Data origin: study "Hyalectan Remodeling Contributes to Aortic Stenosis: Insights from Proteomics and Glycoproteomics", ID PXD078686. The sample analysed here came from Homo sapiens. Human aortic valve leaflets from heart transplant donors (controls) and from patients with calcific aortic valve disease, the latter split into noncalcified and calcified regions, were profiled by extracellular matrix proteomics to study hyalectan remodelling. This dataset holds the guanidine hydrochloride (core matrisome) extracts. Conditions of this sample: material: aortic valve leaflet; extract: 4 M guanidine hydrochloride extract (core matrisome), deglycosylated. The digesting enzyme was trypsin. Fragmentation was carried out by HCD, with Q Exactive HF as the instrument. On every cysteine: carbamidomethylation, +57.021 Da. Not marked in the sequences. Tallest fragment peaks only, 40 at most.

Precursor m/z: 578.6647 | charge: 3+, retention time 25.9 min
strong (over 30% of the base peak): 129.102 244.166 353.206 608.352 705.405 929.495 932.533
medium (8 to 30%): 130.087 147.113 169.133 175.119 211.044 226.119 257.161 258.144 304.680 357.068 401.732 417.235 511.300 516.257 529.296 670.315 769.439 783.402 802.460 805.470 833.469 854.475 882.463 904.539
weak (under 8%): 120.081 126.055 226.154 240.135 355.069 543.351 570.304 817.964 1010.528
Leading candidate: VPSARPVPQPPPAAPPR
P(correct): 90%
Chemical formula: C79H128N24O20; Calculated monoisotopic mass: 1732.9737 Da; Matched intensity: 45%; Source protein: Angiopoietin-related protein 2 (ANGPTL2, Q9UKU9); Protein's organism: Homo sapiens; Measured neutral mass: 1732.972 Da
Peak assignments: a2+ 169.13, y1+ 175.12, int PQ 226.12, int PAA 240.14, b6++ 304.68, y7++ 353.21, y8++ 401.73, b5+ 511.30, b6+ 608.35, y7+ 705.41, y15++ 769.44, y8+ 802.46, y16++ 817.96, a9+ 904.54, b9+ 932.53